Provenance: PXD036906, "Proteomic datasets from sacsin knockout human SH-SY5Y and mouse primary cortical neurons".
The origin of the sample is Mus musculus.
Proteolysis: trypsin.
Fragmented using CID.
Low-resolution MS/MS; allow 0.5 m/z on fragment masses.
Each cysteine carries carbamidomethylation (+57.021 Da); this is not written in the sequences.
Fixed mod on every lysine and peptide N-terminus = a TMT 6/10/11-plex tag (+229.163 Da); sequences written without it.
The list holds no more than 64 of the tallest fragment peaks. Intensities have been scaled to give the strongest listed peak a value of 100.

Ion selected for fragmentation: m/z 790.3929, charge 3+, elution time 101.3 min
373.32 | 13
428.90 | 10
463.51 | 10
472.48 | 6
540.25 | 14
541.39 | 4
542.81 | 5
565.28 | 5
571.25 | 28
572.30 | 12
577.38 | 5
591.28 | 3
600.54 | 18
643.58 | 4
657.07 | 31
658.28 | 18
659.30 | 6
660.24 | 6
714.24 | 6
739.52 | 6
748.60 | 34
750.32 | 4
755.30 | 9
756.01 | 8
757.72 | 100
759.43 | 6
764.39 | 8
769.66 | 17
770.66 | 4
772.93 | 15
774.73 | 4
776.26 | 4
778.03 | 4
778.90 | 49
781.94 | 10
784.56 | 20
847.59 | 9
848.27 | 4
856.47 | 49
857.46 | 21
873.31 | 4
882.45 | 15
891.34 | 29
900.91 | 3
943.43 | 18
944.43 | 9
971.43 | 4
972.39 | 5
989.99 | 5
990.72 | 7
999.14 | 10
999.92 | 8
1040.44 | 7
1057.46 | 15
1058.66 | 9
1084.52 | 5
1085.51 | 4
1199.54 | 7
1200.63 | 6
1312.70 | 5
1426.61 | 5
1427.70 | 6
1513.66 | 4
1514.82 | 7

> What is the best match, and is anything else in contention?
* YFPSSCLDLNSPTSPTPTR | very strong

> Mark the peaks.
373.32: y(3), 428.90: y(8)++, 472.48: y(9)++, 540.25: b(2), 541.39: b(2) isotope, 571.25: y(5), 572.30: y(5) isotope, 643.58: y(12)++, 657.07: b(9)++, 658.28: y(6), 659.30: y(6) isotope, 748.60: b(11)-H2O++, 757.72: b(11)++, 759.43: y(7), 784.56: precursor-H2O+++, 847.59: b(13)-H2O++, 856.47: y(8) or b(13)++, 891.34: b(14)-H2O++ or b(14)-NH3++, 943.43: y(9), 944.43: y(9) isotope, 971.43: b(6), 989.99: b(16)-H2O++, 999.14: b(16)++, 1040.44: y(10)-NH3, 1057.46: y(10), 1084.52: b(7), 1085.51: b(7) isotope, 1199.54: b(8), 1200.63: b(8) isotope, 1312.70: b(9), 1426.61: b(10), 1513.66: b(11)